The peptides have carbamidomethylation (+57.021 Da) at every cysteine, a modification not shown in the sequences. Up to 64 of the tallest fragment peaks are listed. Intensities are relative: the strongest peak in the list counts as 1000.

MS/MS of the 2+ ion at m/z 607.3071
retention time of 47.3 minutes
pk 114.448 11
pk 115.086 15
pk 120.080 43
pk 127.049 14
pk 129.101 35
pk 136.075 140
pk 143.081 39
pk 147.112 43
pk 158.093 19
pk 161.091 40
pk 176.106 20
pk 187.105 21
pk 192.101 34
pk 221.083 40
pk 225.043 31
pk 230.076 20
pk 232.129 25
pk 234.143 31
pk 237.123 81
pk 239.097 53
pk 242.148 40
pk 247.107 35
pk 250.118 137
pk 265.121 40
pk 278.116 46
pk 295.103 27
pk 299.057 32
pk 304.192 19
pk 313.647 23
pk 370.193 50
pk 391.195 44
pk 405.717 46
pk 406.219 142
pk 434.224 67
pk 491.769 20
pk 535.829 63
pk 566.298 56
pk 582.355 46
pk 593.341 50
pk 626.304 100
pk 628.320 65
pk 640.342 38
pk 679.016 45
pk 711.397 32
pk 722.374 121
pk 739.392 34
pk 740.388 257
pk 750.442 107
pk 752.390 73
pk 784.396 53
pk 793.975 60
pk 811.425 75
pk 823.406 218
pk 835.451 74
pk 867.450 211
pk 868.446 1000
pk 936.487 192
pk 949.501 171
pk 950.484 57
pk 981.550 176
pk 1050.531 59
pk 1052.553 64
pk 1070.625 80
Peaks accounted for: y1+ +K (147.112), y5+ (593.341), y6+ +E (722.374), y7+ +L (835.451), y8+ +N (949.501), y9+ +T (1050.531), b2+ +YT (265.121), y1-H2O+ (129.101), b2-H2O+ (247.107), a2+ (237.123), imm F (120.080), imm Y (136.075)
Sequences that fit:
1) YTNLEAEFVK | secure
Theoretical neutral mass: 1212.6027 Da; Precursor error: -2.5 ppm; Intensity explained: 17%; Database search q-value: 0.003; Residues whose order the peaks leave open: A6-V9
Probable co-eluting peptide: HFAAQAIAGIAAA (2+), giving y2+ (161.091), y3+ (232.129), b6+ (626.304), b7+ (739.392), b9+ (867.450)

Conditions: Source species: Drosophila melanogaster. Affinity purification coupled to mass spectrometry was used to identify proteins associated with four Polycomb Response Element DNA-binding factors (Combgap, Psq, Zeste and Adf1) in Drosophila. Nuclear extracts from S2 cells were immunoprecipitated with polyclonal antibodies against each factor or with non-immune rabbit IgG as a control, each in triplicate. The sample: strain: S2 cells; material: nuclear extract; extract: immunoprecipitation eluate. Protease for the digest: trypsin. Spectrometer: Orbitrap Fusion Lumos.